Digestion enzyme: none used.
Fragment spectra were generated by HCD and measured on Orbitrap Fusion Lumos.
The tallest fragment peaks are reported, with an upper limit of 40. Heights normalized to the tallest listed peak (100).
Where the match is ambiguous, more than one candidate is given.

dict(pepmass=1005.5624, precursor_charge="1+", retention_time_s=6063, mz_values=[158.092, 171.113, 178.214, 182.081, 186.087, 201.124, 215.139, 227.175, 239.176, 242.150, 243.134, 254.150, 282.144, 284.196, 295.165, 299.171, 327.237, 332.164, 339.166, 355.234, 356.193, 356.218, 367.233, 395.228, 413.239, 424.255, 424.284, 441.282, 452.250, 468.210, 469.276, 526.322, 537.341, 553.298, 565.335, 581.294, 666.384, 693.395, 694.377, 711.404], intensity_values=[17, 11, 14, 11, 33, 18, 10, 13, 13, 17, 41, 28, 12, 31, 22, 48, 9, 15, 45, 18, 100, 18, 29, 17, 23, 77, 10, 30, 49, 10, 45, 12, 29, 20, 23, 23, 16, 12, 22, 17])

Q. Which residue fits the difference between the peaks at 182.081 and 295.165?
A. gap=113.084; residue=leucine or isoleucine (L/I); residue mass=113.084

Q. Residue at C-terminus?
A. The residue is tyrosine (Y).

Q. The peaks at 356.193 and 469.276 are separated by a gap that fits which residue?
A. Observed difference: 113.083. Matching residue: leucine or isoleucine (L/I). Residue mass: 113.084.

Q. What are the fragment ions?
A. 182.08 -> y1, 295.17 -> y2, 186.09 -> b2, 299.17 -> b3, 356.19 -> b4, 469.28 -> b5, 711.40 -> b7, 339.17 -> b4-NH3, 452.25 -> b5-NH3, 565.34 -> b6-NH3, 693.40 -> b7-H2O, 694.38 -> b7-NH3, 158.09 -> a2, 441.28 -> a5, 171.11 -> int. LG, 215.14 -> int. LE-CO, 227.18 -> int. LL, 242.15 -> int. ALG, 243.13 -> int. LE, 284.20 -> int. LGL, 355.23 -> int. ALGL, 356.22 -> int. LLE, 413.24 -> int. GLLE

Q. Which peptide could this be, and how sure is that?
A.
1. NALGLLELY 99%